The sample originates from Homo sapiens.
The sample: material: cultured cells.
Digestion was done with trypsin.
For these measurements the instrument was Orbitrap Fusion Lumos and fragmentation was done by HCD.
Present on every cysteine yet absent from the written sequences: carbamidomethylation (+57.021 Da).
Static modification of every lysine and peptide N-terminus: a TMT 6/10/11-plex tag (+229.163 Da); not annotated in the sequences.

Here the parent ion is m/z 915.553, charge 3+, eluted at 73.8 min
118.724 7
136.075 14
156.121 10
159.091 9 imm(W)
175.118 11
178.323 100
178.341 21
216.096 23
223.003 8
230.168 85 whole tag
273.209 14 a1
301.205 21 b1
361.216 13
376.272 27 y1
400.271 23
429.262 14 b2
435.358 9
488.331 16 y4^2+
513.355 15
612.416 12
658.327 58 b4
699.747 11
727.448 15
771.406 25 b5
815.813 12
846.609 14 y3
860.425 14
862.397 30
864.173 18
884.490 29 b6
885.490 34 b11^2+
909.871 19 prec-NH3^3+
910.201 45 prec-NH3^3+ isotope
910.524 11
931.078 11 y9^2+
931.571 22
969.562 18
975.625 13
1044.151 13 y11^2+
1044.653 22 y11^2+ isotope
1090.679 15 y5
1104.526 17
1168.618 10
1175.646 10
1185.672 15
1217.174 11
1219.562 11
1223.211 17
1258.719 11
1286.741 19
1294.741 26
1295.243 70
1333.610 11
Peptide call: AQNDLIWNIKDELKK
How sure: 0.99
Mods: only the fixed ones
Intensity explained: 42%
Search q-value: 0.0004
Neutral mass: 2743.637 Da
Order not fixed by the main ion series: N3-D4, W7-K10, L13-K14
Probable co-eluting peptide: AVLVDLEPGTMDSVR (2+), giving y1 175.12, y3 361.22, b2 400.27, b3 513.36, b5 727.45, y8 862.40, y10 1104.53